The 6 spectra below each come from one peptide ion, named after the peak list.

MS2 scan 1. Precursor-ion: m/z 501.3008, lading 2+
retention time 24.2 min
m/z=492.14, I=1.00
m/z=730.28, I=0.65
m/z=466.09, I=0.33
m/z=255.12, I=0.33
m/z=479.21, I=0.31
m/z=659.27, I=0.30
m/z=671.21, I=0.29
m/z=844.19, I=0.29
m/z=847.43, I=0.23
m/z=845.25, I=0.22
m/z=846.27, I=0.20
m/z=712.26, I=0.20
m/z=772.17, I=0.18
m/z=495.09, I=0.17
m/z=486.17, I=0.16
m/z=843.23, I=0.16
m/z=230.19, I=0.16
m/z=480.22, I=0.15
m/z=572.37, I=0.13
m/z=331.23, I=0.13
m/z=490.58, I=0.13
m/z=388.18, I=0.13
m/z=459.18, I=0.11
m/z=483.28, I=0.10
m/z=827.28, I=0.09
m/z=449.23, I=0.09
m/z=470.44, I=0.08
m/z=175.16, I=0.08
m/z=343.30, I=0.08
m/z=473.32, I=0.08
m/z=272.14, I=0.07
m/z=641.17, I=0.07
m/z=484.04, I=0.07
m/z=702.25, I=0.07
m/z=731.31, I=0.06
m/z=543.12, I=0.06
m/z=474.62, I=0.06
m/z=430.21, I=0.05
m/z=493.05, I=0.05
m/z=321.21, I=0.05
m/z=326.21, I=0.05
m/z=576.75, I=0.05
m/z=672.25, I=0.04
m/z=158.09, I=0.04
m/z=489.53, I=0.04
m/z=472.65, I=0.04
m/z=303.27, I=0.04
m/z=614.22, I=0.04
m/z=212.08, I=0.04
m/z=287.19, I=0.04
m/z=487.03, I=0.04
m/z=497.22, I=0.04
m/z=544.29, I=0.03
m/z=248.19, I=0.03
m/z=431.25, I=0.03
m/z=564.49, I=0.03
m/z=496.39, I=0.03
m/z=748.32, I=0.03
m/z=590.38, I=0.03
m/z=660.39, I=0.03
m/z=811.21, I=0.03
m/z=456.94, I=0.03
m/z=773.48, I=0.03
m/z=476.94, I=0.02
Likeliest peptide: (+229.16)-TGALSAPR - 99%
Explained intensity: 49%
Protein: Protocadherin-16 (Dchs1, E9PVD3)
Precursor neutral mass: 1000.587 Da
Identified fragments: y1 +R (175.16); y3 +AP (343.30); y4 +S (430.21); y5 +L (543.12); y6 +A (614.22); y7 +G (671.21); b1 +(+229.16)-T (331.23); b2 +G (388.18); b3 +A (459.18); b4 +L (572.37); b5 +S (659.27); b6 +A (730.28); b7 +P (827.28); y1-17 (158.09); y2-17 (255.12); b5-18 (641.17); b6-18 (712.26); a1 (303.27); precursor-18^2 (492.14); b5 iso1 (660.39); y7 iso1 (672.25); b6 iso1 (731.31)

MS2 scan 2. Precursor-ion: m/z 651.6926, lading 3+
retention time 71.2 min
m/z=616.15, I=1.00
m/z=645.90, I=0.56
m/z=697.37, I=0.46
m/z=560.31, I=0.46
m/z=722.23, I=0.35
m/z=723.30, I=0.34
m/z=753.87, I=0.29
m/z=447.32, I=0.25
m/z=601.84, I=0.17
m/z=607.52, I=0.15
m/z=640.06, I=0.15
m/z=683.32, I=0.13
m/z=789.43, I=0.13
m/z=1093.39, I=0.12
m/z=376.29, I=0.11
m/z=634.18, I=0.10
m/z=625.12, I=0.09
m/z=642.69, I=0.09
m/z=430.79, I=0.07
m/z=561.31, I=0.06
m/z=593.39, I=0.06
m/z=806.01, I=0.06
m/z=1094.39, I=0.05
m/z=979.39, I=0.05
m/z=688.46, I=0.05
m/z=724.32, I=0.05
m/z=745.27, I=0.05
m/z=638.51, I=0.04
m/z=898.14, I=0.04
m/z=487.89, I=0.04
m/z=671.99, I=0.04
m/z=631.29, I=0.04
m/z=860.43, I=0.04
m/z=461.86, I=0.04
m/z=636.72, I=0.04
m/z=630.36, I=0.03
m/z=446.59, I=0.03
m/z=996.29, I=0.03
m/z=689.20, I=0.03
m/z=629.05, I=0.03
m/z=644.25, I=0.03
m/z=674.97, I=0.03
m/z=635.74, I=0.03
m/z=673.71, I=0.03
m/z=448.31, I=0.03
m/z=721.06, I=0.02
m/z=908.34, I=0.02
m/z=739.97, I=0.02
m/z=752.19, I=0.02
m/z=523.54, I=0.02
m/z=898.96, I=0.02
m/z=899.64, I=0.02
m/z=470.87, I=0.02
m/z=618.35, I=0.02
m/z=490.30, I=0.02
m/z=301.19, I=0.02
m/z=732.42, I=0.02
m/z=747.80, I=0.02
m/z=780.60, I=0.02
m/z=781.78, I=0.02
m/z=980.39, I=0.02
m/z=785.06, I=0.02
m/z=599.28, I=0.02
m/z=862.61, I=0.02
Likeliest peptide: (+229.16)-IYTDWANHYLAK(+229.16) - 99%
Explained intensity: 65%
Precursor neutral mass: 1952.056 Da
Identified fragments: y1 +K(+229.16) (376.29); y2 +A (447.32); y3 +L (560.31); y5 +HY (860.43); y6^2 +N (487.89); y9^2 +DWA (673.71); y11^2 +YT (806.01); b4 (722.23); b5 +W (908.34); b6 +A (979.39); b7 +N (1093.39); b9^2 +HY (697.37); b10^2 +L (753.87); b11^2 +A (789.43); y8^2 or b8^2 (616.15); precursor-18^3 (645.90); y2 iso1 (448.31); y3 iso1 (561.31); b6 iso1 (980.39); b7 iso1 (1094.39)

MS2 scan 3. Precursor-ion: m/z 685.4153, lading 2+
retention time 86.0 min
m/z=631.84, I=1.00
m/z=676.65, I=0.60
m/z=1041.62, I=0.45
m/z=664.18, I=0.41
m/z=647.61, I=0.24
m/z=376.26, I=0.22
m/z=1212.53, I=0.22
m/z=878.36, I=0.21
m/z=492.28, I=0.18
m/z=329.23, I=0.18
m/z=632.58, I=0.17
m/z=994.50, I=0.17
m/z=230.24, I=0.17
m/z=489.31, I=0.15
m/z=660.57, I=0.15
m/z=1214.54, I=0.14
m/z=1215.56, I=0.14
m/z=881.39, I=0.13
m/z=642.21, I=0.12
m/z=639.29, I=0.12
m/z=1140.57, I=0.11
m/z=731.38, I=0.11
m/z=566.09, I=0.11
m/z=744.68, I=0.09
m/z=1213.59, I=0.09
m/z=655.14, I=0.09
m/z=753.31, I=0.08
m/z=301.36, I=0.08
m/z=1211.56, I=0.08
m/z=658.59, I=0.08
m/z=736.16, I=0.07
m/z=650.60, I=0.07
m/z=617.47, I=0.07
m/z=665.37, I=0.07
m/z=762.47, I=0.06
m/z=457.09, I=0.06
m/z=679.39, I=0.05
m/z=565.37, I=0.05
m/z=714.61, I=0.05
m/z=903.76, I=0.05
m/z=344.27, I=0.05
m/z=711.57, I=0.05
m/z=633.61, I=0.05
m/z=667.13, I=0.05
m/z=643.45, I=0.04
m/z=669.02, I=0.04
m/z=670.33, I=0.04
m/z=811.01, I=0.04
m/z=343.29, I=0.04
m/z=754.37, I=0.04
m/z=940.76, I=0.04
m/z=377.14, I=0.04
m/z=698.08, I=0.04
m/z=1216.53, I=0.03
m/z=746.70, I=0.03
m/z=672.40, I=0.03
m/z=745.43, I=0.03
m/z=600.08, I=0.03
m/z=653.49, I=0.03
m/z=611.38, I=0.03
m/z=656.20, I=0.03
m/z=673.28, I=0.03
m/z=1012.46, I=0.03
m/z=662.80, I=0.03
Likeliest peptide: (+229.16)-VYFNQLK(+229.16) - 99%
Explained intensity: 37%
Protein: Semaphorin-4C (Sema4c, Q64151)
Precursor neutral mass: 1368.816 Da
Identified fragments: y1 +K(+229.16) (376.26); y2 +L (489.31); y3 +Q (617.47); y4 +N (731.38); y5 +F (878.36); y6 +Y (1041.62); b1 +(+229.16)-V (329.23); b2 +Y (492.28); b3 +F (639.29); b4 +N (753.31); b5 +Q (881.39); b6 +L (994.50); a3 (611.38); precursor-18^2 (676.65); y1 iso1 (377.14); b4 iso1 (754.37)

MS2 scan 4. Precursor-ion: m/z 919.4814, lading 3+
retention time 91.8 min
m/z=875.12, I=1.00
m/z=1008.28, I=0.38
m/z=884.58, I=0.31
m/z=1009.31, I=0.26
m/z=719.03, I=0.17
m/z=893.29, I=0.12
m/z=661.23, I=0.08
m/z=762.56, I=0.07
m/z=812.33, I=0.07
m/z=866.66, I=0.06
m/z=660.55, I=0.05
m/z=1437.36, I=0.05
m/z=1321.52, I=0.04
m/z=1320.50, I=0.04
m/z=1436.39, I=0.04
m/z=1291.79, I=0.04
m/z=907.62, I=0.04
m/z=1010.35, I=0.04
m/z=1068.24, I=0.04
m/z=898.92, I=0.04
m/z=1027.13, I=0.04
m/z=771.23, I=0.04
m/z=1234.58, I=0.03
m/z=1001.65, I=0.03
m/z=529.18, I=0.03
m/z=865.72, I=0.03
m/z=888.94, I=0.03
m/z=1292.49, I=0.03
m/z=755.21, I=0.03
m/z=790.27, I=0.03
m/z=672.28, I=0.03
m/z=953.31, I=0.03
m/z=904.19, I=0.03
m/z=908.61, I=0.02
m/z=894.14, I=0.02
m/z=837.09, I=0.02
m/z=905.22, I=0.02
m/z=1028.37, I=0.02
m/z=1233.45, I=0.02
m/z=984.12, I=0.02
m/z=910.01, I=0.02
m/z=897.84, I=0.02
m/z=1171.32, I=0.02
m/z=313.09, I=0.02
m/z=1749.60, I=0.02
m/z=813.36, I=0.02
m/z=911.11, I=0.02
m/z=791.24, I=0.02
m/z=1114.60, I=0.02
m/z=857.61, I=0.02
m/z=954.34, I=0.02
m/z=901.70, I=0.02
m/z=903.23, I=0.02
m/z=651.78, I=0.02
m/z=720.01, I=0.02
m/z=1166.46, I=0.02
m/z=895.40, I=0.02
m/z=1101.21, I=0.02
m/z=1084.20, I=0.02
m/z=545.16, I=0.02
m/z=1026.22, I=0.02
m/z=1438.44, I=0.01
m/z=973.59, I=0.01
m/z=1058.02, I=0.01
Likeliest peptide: (+229.16)-WLPEGPVPQSPPASMYGSTGSLIR - 90%
Explained intensity: 65%
Protein: PH and SEC7 domain-containing protein 1 (Psd, Q5DTT2)
Precursor neutral mass: 2755.422 Da
Identified fragments: y8 (790.27); y9 +Y (953.31); y11 +SM (1171.32); y14 +PPA (1436.39); y14^2 (719.03); y17^2 +PQS (875.12); y20^2 +GPV (1001.65); b2 +(+229.16)-WL (529.18); b4 +PE (755.21); b5 +G (812.33); b7 +PV (1008.28); b9 +PQ (1233.45); b10 +S (1320.50); b14^2 (837.09); b16^2 +MY (984.12); b23^2 (1291.79); y13-18 (1321.52); y17-18^2 (865.72); b15-18^2 (893.29); y8 iso1 (791.24); b5 iso1 (813.36); y9 iso1 (954.34); b7 iso1 (1009.31); y14 iso1 (1437.36)

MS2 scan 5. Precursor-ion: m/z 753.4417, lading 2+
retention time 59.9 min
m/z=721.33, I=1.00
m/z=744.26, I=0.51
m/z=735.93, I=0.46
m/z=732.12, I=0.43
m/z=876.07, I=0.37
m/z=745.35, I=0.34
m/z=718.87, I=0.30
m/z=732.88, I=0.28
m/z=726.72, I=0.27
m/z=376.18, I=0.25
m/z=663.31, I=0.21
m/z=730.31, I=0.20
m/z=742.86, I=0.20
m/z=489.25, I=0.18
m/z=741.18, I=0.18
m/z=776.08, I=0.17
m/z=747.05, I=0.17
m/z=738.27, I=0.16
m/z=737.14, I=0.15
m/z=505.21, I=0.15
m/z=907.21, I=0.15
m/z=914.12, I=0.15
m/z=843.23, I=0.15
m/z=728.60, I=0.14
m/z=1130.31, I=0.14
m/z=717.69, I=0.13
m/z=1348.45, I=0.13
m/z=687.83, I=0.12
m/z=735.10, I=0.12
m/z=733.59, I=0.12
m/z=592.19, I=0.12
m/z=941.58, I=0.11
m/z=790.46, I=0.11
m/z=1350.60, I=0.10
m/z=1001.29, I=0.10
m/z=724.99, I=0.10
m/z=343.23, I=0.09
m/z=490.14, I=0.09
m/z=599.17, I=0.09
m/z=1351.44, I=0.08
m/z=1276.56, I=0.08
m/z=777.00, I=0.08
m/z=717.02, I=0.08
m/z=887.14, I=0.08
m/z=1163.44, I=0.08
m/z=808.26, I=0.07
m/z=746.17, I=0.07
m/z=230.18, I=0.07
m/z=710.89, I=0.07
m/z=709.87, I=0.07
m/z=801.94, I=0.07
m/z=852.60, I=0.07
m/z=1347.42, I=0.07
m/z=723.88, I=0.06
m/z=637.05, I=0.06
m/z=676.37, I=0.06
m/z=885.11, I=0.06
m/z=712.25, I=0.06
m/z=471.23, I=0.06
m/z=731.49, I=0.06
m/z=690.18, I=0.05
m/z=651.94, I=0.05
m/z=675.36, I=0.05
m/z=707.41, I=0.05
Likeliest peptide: (+229.16)-LQQMLASEK(+229.16) - 99%
Explained intensity: 28%
Protein: Huntingtin-associated protein 1 (Hap1, O35668)
Precursor neutral mass: 1504.869 Da
Identified fragments: y1 +K(+229.16) (376.18); y2 +E (505.21); y3 +S (592.19); y4 +A (663.31); y5 +L (776.08); y6 +M (907.21); y8 +QQ (1163.44); b1 +(+229.16)-L (343.23); b2 +Q (471.23); b3 +Q (599.17); b4 +M (730.31); b5 +L (843.23); b6 +A (914.12); b7 +S (1001.29); b8 +E (1130.31); b4-18 (712.25); precursor-18^2 (744.26); b4 iso1 (731.49); y5 iso1 (777.00)

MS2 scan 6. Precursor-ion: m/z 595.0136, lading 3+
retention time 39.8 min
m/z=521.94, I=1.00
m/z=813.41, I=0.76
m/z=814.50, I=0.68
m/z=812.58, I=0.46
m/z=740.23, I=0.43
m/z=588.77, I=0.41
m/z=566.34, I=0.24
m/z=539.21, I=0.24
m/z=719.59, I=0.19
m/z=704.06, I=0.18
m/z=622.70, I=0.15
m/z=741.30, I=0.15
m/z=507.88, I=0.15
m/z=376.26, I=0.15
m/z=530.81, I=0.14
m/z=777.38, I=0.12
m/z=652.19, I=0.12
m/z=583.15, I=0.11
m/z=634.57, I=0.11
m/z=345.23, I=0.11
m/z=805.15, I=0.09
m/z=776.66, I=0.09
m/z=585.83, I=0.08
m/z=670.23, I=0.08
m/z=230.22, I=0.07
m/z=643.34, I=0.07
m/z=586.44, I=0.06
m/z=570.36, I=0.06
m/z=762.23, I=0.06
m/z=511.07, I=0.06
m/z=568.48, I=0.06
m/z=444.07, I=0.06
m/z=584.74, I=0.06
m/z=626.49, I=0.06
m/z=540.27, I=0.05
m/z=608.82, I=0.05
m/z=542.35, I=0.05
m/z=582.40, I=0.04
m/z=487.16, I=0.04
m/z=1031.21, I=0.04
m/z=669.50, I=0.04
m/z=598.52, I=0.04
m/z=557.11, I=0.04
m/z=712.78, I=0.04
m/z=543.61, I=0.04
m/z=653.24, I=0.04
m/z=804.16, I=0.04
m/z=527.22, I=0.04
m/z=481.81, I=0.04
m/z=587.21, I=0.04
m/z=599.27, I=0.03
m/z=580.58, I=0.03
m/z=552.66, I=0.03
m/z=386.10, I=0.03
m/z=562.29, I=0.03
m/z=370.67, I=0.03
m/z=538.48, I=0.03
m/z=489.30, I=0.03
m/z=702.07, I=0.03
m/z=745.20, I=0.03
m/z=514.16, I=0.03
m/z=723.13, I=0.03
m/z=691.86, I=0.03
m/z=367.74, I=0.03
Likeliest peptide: (+229.16)-RYNVPNSAIYK(+229.16) - 99%
Explained intensity: 36%
Protein: Protein polybromo-1 (Pbrm1, Q8BSQ9)
Precursor neutral mass: 1782.019 Da
Identified fragments: y1 +K(+229.16) (376.26); y2 +Y (539.21); y3 +I (652.19); b1 +(+229.16)-R (386.10); b4 +YNV (762.23); b6^2 +PN (487.16); b7^2 +S (530.81); b8^2 +A (566.34); b9^2 +I (622.70); b10^2 +Y (704.06); b7-18^2 (521.94); precursor-18^3 (588.77); y2 iso1 (540.27); y3 iso1 (653.24)

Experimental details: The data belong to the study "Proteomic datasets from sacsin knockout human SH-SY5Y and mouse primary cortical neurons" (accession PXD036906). Sample organism: Mus musculus. Digestion of the proteins employed trypsin. These are CID spectra. Low-resolution MS/MS; allow 0.5 m/z on fragment masses.